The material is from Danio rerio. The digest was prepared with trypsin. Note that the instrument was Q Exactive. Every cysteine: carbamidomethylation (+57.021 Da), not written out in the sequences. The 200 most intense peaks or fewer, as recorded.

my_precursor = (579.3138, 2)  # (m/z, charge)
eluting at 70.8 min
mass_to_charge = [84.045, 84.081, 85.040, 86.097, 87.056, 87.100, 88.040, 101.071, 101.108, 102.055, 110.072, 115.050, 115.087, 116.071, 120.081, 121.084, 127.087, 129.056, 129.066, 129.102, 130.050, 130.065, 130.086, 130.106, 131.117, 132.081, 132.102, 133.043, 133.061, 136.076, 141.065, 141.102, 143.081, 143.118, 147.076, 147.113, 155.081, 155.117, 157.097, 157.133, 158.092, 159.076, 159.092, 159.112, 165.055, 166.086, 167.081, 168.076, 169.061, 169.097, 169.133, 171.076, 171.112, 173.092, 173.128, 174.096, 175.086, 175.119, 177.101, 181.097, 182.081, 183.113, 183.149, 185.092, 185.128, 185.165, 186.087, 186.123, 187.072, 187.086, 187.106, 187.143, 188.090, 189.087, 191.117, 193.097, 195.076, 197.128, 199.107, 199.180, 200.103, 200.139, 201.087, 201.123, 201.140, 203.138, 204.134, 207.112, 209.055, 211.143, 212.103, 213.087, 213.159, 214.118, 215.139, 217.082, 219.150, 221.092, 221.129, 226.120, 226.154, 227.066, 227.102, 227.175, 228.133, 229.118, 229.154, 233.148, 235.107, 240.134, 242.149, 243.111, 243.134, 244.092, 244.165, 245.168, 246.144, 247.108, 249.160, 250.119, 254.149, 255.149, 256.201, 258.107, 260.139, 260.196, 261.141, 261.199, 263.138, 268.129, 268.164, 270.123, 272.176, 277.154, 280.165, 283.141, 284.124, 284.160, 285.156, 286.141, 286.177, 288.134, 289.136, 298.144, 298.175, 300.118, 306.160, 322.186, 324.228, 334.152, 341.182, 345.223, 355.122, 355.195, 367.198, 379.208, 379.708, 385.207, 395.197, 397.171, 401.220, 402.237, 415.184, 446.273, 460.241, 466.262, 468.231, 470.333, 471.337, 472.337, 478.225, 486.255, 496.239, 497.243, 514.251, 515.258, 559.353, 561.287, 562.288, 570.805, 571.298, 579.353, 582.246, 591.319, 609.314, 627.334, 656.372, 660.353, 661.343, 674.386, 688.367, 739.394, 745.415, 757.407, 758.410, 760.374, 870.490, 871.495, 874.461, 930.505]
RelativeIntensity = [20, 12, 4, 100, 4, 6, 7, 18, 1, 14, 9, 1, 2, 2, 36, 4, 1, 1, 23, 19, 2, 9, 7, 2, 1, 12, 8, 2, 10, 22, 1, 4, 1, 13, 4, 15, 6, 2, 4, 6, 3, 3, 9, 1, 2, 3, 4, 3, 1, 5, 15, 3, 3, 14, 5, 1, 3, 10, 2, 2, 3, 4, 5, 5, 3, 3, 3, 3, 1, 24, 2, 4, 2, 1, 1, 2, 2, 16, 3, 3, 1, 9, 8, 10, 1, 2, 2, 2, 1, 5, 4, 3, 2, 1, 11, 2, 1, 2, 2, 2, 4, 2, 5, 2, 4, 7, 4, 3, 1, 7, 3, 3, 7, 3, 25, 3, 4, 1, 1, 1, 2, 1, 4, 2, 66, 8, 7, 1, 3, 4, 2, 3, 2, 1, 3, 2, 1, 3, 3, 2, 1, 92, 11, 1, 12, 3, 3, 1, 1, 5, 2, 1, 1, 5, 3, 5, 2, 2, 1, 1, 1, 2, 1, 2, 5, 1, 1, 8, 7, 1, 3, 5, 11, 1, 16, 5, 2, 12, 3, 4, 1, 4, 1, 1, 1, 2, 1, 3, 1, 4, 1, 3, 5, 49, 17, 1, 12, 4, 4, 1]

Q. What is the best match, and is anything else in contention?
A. TWIPVTSEPK
Est. probability: 0.99

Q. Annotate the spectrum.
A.
| m/z | ion |
|---|---|
| 84.045 | immonium E-H2O |
| 84.081 | immonium K-NH3 |
| 86.097 | immonium L/I |
| 87.100 | immonium L/I iso1 |
| 101.108 | immonium K |
| 102.055 | immonium E |
| 129.102 | y1-H2O |
| 130.086 | y1-NH3 |
| 147.113 | y1 |
| 159.092 | immonium W |
| 226.154 | y2-H2O |
| 244.165 | y2 |
| 245.168 | y2 iso1 |
| 260.139 | a2 |
| 261.141 | a2 iso1 |
| 270.123 | b2-H2O |
| 280.165 | int PVT-H2O |
| 288.134 | b2 |
| 289.136 | b2 iso1 |
| 298.175 | int PVT |
| 355.195 | y3-H2O |
| 379.208 | y7++ |
| 379.708 | y7++ iso1 |
| 385.207 | int PVTS |
| 401.220 | b3 |
| 415.184 | int TSEP |
| 460.241 | y4 |
| 514.251 | int PVTSE |
| 515.258 | int PVTSE iso1 |
| 561.287 | y5 |
| 562.288 | y5 iso1 |
| 570.805 | p-NH3++ |
| 660.353 | y6 |
| 739.394 | y7-H2O |
| 757.407 | y7 |
| 758.410 | y7 iso1 |
| 870.490 | y8 |
| 871.495 | y8 iso1 |

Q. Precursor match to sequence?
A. +0.2 ppm, based on a calculated m/z of 579.3137.

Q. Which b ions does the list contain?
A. b2 and b3.

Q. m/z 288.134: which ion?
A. The ion observed at m/z 288.134 is b2. It represents the first 2 residues (TW), charge 1+.